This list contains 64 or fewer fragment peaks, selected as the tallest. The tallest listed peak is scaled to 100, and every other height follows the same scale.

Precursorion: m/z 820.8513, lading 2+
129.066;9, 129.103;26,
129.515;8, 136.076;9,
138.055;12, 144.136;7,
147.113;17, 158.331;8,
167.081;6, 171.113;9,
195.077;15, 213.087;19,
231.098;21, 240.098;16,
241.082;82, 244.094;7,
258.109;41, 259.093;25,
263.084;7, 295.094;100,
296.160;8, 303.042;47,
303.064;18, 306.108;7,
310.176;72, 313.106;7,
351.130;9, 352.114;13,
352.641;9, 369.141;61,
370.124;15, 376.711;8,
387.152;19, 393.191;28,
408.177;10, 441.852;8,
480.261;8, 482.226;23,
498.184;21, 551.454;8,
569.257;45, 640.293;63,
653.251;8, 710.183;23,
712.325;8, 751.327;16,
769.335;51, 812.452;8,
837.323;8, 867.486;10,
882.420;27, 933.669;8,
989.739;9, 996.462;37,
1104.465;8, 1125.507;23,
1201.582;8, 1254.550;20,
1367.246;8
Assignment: EEQEENLEASGDYK (confidence 0.99)
Modified residues: none
Calculated monoisotopic mass: 1639.6849 Da
Cleavages seen: 11 of 13
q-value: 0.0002
Taxon: Homo sapiens
Specificity: one end was not made by the enzyme
Order not shown by the fragments: G11-D12
Ion assignments: y1-H2O at 129.103, imm. Y at 136.076, y1 at 147.113, a2 at 231.098, internal EQ-H2O at 240.098, b2-H2O at 241.082, internal EN at 244.094, internal EQ at 258.109, b2 at 259.093, y2 at 310.176, b3-H2O at 369.141, b3-NH3 at 370.124, b3 at 387.152, y3-NH3 at 408.177, y4 at 482.226, b4-H2O at 498.184, y5 at 569.257, y6 at 640.293, y7-H2O at 751.327, y7 at 769.335, y8 at 882.420, y9 at 996.462, y10 at 1125.507, y11 at 1254.550

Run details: Sample source (organism): Homo sapiens. Human gut organoids were induced to form enteroendocrine cells by transient NEUROG3 expression to map the hormones and peptides these cells secrete. Conditioned media from forskolin-stimulated organoids were split by a 10 kDa filter, and the endogenous peptide filtrate was analysed by LC-MS. Ileal enteroendocrine organoid secretomes are compared with control organoids in triplicate. The sample: material: organoid conditioned medium; treatment: forskolin; dose: 10 µM; time: 24 h secretion after 5 days differentiation; extract: 10 kDa filtrate, endogenous peptides. Enzyme used for proteolysis: trypsin. MS instrument: Q Exactive HF | fragmentation: HCD.